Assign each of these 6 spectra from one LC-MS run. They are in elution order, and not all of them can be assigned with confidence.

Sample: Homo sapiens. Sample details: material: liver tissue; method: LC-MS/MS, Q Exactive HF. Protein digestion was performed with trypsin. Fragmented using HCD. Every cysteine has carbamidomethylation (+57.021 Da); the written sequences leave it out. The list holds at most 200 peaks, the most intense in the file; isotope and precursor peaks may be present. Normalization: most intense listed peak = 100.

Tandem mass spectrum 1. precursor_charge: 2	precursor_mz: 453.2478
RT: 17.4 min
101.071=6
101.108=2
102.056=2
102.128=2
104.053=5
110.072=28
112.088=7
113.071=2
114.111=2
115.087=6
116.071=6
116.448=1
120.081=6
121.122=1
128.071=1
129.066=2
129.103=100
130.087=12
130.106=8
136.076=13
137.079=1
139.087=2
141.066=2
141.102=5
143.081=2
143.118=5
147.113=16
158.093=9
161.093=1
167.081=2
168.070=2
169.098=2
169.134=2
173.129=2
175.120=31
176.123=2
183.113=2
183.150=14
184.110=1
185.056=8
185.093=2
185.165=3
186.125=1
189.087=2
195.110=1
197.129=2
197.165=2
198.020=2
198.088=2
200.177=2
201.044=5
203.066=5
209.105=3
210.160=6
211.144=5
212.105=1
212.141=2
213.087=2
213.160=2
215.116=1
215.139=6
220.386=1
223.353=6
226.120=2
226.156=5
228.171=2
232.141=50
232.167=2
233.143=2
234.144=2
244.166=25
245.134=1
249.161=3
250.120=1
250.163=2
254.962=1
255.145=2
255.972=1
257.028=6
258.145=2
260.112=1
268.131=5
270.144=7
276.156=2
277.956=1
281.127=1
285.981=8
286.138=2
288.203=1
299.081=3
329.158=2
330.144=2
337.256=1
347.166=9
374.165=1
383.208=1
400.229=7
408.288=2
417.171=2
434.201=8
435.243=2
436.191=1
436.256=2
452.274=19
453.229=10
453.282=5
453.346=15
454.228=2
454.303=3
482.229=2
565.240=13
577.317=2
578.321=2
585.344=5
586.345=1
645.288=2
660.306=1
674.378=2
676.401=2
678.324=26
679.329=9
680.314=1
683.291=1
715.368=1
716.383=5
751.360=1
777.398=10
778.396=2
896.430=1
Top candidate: KVIMSN(+0.98)GR
Confidence: very high
Theoretical neutral mass: 904.4800 Da | Bonds covered: 7 of 7 | Neutral mass: 904.481 Da | Stretches of unproven order: none
Identified fragments:
m/z 101.108: a1
m/z 104.053: immonium M
m/z 112.088: immonium R-NH3
m/z 158.093: y1-NH3
m/z 175.120: y1
m/z 176.123: y1 iso1
m/z 200.177: a2
m/z 210.160: b2-H2O
m/z 211.144: b2-NH3
m/z 215.116: y2-NH3
m/z 228.171: b2
m/z 232.141: y2
m/z 233.143: y2 iso1
m/z 329.158: y3-H2O
m/z 330.144: y3-NH3
m/z 347.166: y3
m/z 417.171: y4-NH3
m/z 434.201: y4
m/z 565.240: y5
m/z 660.306: y6-H2O
m/z 678.324: y6
m/z 679.329: y6 iso1
m/z 777.398: y7
m/z 778.396: y7 iso1

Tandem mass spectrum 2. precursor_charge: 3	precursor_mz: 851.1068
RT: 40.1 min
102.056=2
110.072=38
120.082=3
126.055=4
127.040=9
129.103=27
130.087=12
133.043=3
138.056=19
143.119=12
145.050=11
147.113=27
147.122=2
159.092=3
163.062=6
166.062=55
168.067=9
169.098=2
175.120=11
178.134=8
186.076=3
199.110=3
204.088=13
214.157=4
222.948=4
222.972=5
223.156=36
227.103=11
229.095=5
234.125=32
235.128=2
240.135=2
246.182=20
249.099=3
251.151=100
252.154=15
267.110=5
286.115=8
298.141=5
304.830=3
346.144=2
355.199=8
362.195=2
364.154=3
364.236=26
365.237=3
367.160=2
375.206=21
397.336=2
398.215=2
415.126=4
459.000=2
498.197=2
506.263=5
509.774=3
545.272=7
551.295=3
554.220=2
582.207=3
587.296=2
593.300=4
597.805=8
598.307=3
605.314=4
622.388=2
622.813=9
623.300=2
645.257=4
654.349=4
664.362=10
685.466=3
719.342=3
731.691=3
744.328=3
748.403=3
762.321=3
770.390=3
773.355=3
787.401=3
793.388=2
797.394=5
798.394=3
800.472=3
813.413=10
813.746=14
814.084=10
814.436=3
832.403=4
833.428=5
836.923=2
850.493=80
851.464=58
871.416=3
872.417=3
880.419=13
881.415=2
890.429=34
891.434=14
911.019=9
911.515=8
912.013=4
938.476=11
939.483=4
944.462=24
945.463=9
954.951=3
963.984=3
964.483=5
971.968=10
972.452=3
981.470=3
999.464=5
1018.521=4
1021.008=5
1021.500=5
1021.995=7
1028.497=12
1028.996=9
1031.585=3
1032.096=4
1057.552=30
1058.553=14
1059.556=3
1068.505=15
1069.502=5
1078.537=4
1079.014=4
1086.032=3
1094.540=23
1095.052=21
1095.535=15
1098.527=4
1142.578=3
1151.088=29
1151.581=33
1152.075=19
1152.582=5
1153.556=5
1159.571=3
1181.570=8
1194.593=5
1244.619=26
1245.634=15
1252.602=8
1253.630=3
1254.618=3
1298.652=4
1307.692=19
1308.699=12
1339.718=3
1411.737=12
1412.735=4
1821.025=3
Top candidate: IHIFNERPGKDPEKPEASMEVK
Confidence: high
Theoretical neutral mass: 2550.2901 Da | Bonds covered: 13 of 21 | Neutral mass: 2550.299 Da | Stretches of unproven order: E6-D11, P12-E13, E16-A17, M19-E20
Identified fragments:
m/z 102.056: immonium E
m/z 110.072: immonium H
m/z 120.082: immonium F
m/z 129.103: y1-H2O
m/z 130.087: y1-NH3
m/z 147.113: y1
m/z 199.110: internal PE-CO
m/z 223.156: a2
m/z 227.103: internal PE
m/z 246.182: y2
m/z 251.151: b2
m/z 252.154: b2 iso1
m/z 298.141: internal PEA
m/z 355.199: internal PEK
m/z 364.236: b3
m/z 365.237: b3 iso1
m/z 375.206: internal IFN
m/z 506.263: y4
m/z 509.774: y9++
m/z 593.300: y5
m/z 622.813: y11++
m/z 645.257: internal PEASME
m/z 654.349: b11++
m/z 793.388: y7
m/z 813.413: y21+++
m/z 813.746: y21+++ iso1
m/z 814.084: y21+++ iso2
m/z 890.429: y8
m/z 891.434: y8 iso1
m/z 963.984: y17++
m/z 964.483: y17++ iso1
m/z 1018.521: y9
m/z 1021.008: y18++
m/z 1086.032: y19-NH3++
m/z 1094.540: y19++
m/z 1142.578: y20-NH3++
m/z 1151.088: y20++
m/z 1151.581: y20++ iso1
m/z 1152.075: y20++ iso2
m/z 1152.582: y20++ iso3
m/z 1153.556: b20++
m/z 1194.593: b21-NH3++
m/z 1244.619: y11
m/z 1307.692: b11
m/z 1308.699: b11 iso1

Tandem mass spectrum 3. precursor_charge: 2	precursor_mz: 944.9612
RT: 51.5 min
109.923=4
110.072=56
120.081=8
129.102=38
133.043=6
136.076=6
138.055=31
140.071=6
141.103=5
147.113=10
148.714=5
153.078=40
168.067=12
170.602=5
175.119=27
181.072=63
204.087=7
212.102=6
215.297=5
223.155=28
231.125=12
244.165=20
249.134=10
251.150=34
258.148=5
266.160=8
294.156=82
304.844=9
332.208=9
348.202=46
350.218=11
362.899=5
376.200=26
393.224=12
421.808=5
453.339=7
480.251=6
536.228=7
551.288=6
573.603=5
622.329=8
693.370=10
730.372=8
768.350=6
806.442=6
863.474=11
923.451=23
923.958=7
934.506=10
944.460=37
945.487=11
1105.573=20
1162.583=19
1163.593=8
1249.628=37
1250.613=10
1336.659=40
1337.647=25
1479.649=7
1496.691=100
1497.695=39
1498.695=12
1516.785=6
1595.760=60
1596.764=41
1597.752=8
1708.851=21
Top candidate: (+43.01)-HLVCSSGGNAGIAAAYAAR
Confidence: very high
Theoretical neutral mass: 1887.9010 Da | Bonds covered: 15 of 18 | Neutral mass: 1887.908 Da | Stretches of unproven order: G8-N9, Y16-A18
Identified fragments:
m/z 110.072: immonium H
m/z 133.043: immonium C(cam)
m/z 136.076: immonium Y
m/z 153.078: a1
m/z 175.119: y1
m/z 181.072: b1
m/z 266.160: a2
m/z 294.156: b2
m/z 393.224: b3
m/z 480.251: y4
m/z 551.288: y5
m/z 622.329: y6
m/z 693.370: y7
m/z 806.442: y8
m/z 863.474: y9
m/z 934.506: y10
m/z 1105.573: y12
m/z 1162.583: y13
m/z 1163.593: y13 iso1
m/z 1249.628: y14
m/z 1336.659: y15
m/z 1479.649: y16-NH3
m/z 1496.691: y16
m/z 1497.695: y16 iso1
m/z 1498.695: y16 iso2
m/z 1595.760: y17
m/z 1596.764: y17 iso1
m/z 1708.851: y18

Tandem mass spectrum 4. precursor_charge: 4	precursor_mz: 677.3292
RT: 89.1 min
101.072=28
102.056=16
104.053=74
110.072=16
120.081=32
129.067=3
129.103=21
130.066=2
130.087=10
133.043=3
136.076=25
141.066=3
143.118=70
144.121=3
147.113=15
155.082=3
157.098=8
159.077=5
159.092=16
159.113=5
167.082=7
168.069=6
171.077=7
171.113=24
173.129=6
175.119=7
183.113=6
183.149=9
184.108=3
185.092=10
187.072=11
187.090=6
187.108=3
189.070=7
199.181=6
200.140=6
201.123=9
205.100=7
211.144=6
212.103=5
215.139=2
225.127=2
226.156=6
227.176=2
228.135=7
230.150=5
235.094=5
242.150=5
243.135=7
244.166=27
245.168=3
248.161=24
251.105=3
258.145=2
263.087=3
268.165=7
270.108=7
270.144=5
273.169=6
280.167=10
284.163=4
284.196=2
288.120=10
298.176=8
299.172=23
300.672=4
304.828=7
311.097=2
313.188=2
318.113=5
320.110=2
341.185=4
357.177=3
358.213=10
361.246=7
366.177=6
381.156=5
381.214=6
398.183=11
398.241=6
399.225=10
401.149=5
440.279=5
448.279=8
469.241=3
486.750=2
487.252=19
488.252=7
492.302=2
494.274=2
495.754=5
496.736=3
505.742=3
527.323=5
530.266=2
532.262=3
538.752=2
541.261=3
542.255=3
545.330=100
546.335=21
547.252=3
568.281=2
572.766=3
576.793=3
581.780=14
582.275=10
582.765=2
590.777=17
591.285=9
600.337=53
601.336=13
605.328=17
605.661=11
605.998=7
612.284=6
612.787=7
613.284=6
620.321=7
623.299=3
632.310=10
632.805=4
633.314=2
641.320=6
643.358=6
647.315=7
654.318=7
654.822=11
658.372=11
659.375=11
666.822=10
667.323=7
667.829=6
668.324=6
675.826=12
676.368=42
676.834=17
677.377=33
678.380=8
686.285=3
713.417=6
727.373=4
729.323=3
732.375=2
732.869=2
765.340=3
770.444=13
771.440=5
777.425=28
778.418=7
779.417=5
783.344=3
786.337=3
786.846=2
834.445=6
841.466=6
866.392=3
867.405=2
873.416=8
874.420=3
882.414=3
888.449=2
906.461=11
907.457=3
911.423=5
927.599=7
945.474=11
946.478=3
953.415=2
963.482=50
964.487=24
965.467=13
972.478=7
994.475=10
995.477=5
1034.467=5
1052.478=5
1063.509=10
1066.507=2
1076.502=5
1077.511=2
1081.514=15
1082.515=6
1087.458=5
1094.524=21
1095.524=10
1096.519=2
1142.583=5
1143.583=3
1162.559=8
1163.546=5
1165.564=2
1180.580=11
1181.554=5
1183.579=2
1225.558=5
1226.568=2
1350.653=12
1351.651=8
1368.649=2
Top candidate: GLQVVEHACSVTSLMMGETMPSITK
Confidence: very high
Theoretical neutral mass: 2705.2897 Da | Bonds covered: 19 of 24 | Neutral mass: 2705.288 Da | Stretches of unproven order: G1-L2, V5-A8, T19-M20
Identified fragments:
m/z 101.072: immonium Q
m/z 102.056: immonium E
m/z 104.053: immonium M
m/z 110.072: immonium H
m/z 129.103: y1-H2O
m/z 130.087: y1-NH3
m/z 133.043: immonium C(cam)
m/z 143.118: a2
m/z 144.121: a2 iso1
m/z 147.113: y1
m/z 157.098: internal PS-CO
m/z 159.077: internal GE-CO
m/z 159.113: internal SV-CO
m/z 167.082: internal PS-H2O
m/z 171.113: b2
m/z 173.129: internal VT-CO
m/z 183.113: internal VT-H2O
m/z 185.092: internal PS
m/z 187.072: internal GE
m/z 187.108: internal SV
m/z 189.070: internal MG
m/z 200.140: internal QV-CO
m/z 201.123: internal VT
m/z 215.139: internal IT
m/z 228.135: internal QV
m/z 230.150: y2-H2O
m/z 235.094: internal MM-CO
m/z 242.150: internal LQ
m/z 248.161: y2
m/z 263.087: internal MM
m/z 270.108: internal GET-H2O
m/z 273.169: y5++
m/z 280.167: internal PSI-H2O
m/z 288.120: internal GET
m/z 298.176: internal PSI
m/z 299.172: b3
m/z 318.113: internal MGE
m/z 320.110: internal MMG
m/z 361.246: y3
m/z 366.177: internal VEH
m/z 381.214: b4-NH3
m/z 398.241: b4
m/z 399.225: internal PSIT
m/z 448.279: y4
m/z 527.323: y5-H2O
m/z 541.261: b10++
m/z 545.330: y5
m/z 546.335: y5 iso1
m/z 632.310: b12-H2O++
m/z 641.320: b12++
m/z 732.375: b14-H2O++
m/z 732.869: b14-NH3++
m/z 777.425: y7
m/z 834.445: b8
m/z 888.449: y8-H2O
m/z 906.461: y8
m/z 907.457: y8 iso1
m/z 945.474: y9-H2O
m/z 946.478: y9-H2O iso1
m/z 963.482: y9
m/z 964.487: y9 iso1
m/z 994.475: b9
m/z 995.477: b9 iso1
m/z 1063.509: b10-H2O
m/z 1081.514: b10
m/z 1082.515: b10 iso1
m/z 1094.524: y10
m/z 1095.524: y10 iso1
m/z 1096.519: y10 iso2
m/z 1162.559: b11-H2O
m/z 1163.546: b11-NH3
m/z 1180.580: b11
m/z 1225.558: y11
m/z 1226.568: y11 iso1
m/z 1350.653: b13-H2O
m/z 1351.651: b13-H2O iso1
m/z 1368.649: b13

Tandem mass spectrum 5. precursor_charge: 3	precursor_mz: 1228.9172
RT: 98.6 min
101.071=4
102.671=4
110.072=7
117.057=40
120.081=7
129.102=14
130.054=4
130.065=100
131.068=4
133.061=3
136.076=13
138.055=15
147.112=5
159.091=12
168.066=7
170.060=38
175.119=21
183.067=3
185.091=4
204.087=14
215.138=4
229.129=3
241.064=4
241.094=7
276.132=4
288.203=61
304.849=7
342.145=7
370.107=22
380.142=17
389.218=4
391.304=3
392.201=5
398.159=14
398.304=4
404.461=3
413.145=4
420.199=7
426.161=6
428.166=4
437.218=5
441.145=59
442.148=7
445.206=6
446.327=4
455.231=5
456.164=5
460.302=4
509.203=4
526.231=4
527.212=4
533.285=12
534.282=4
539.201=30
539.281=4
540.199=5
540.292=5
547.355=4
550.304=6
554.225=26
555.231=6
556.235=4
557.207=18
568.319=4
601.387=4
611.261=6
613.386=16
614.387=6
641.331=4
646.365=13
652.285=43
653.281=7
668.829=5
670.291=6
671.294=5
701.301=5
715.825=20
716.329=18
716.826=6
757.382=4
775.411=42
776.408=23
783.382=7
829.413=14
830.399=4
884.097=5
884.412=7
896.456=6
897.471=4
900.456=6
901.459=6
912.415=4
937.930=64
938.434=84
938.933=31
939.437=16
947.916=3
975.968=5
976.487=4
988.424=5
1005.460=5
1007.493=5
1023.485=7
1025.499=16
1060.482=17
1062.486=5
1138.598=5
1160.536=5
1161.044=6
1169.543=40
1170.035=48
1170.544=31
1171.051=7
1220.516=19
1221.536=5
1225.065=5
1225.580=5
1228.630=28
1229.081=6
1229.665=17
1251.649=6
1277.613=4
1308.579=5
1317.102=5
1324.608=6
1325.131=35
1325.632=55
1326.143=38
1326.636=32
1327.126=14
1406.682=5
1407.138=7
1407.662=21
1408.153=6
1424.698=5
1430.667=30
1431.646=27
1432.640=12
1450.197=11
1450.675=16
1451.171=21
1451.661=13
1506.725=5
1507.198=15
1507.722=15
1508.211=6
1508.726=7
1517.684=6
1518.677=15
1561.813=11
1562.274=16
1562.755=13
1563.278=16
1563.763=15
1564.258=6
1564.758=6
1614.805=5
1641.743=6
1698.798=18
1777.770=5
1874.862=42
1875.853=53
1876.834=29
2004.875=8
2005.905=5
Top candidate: (+43.01)-NNWTLLSYPGAGHLIEPPYSPLCCASTTHDLR selected as M+1
Confidence: moderate
Next best: (+43.01)-NN(+0.98)WTLLSYPGAGHLIEPPYSPLCCASTTHDLR [very low]
Neutral mass: 3683.730 Da (M+1 peak)
Identified fragments (first sequence):
m/z 110.072: immonium H
m/z 136.076: immonium Y
m/z 159.091: immonium W
m/z 175.119: y1
m/z 288.203: y2
m/z 420.199: internal PGAGH
m/z 441.145: b3-NH3
m/z 442.148: b3-NH3 iso1
m/z 445.206: internal PPYS
m/z 533.285: internal PGAGHL
m/z 540.292: y4
m/z 641.331: y5
m/z 715.825: y12++
m/z 716.329: y12++ iso1
m/z 716.826: y12++ iso2
m/z 829.413: y7
m/z 896.456: b16-H2O++
m/z 900.456: y8
m/z 901.459: y8 iso1
m/z 937.930: y16++
m/z 938.434: y16++ iso1
m/z 938.933: y16++ iso2
m/z 939.437: y16++ iso3
m/z 1060.482: y9
m/z 1220.516: y10
m/z 1325.131: y24++
m/z 1325.632: y24++ iso1
m/z 1326.143: y24++ iso2
m/z 1326.636: y24++ iso3
m/z 1406.682: y25++
m/z 1430.667: y12
m/z 1450.197: y26++
m/z 1506.725: y27++
m/z 1517.684: y13
m/z 1518.677: y13 iso1
m/z 1698.798: b30++
m/z 1777.770: y15
m/z 1874.862: y16
m/z 1875.853: y16 iso1

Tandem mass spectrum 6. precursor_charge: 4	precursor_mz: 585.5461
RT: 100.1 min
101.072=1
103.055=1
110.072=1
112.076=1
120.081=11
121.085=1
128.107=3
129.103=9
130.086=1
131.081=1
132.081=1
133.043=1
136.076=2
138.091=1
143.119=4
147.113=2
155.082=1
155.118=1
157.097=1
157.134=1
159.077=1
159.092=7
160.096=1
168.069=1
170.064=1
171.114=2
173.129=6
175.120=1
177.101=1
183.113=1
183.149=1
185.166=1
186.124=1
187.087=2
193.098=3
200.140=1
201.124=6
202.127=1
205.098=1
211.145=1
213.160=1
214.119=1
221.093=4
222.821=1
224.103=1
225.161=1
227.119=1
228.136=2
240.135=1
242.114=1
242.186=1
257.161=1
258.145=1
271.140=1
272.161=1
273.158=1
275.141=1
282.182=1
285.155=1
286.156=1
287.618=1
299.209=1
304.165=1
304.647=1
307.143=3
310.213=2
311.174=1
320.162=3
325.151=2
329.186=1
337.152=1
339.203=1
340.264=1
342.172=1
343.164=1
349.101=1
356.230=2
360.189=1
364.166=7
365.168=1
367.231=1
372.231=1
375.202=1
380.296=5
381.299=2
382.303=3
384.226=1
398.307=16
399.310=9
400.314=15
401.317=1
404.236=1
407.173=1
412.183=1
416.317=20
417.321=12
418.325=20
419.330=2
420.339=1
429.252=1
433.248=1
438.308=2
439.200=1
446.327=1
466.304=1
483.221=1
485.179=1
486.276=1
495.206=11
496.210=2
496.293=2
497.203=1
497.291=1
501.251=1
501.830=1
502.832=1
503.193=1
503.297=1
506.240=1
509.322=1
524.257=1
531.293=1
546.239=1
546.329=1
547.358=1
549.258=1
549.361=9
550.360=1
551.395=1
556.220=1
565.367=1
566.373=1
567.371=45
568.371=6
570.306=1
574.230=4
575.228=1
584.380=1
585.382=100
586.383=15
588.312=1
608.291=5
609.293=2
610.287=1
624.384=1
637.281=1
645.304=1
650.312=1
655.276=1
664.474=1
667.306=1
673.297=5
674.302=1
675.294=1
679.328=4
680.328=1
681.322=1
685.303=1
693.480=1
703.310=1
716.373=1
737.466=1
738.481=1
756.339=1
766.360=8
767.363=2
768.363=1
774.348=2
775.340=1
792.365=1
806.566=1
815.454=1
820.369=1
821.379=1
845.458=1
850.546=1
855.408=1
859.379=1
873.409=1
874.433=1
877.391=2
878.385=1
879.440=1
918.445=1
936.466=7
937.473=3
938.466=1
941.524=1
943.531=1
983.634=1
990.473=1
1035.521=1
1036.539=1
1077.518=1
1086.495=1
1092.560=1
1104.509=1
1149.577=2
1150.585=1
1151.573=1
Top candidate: VTPGSTCAVFGLGGVGLSAIMGCK
Confidence: very high
Theoretical neutral mass: 2338.1483 Da | Bonds covered: 15 of 23 | Neutral mass: 2338.155 Da | Stretches of unproven order: V1-T2, P3-C7, F10-L12, G14-V15
Identified fragments:
m/z 120.081: immonium F
m/z 121.085: immonium F iso1
m/z 129.103: y1-H2O
m/z 130.086: y1-NH3
m/z 133.043: immonium C(cam)
m/z 147.113: y1
m/z 173.129: a2
m/z 183.113: b2-H2O
m/z 201.124: b2
m/z 202.127: b2 iso1
m/z 214.119: internal GGV
m/z 224.103: internal PGS-H2O
m/z 228.136: internal GLG
m/z 240.135: internal GLS-H2O
m/z 242.114: internal PGS
m/z 258.145: internal GLS
m/z 271.140: internal GGVG
m/z 272.161: internal LSA
m/z 285.155: internal GLGG
m/z 304.165: internal VFG
m/z 304.647: y5++
m/z 307.143: y2
m/z 343.164: internal TPGS
m/z 349.101: internal MGC
m/z 364.166: y3
m/z 365.168: y3 iso1
m/z 375.202: internal AVFG
m/z 495.206: y4
m/z 496.210: y4 iso1
m/z 503.193: internal PGSTC
m/z 574.230: internal PGSTCA
m/z 608.291: y5
m/z 609.293: y5 iso1
m/z 679.328: y6
m/z 680.328: y6 iso1
m/z 685.303: b7-H2O
m/z 703.310: b7
m/z 756.339: b8-H2O
m/z 766.360: y7
m/z 767.363: y7 iso1
m/z 768.363: y7 iso2
m/z 774.348: b8
m/z 855.408: b9-H2O
m/z 873.409: b9
m/z 879.440: y8
m/z 936.466: y9
m/z 937.473: y9 iso1
m/z 1092.560: y11
m/z 1149.577: y12
m/z 1150.585: y12 iso1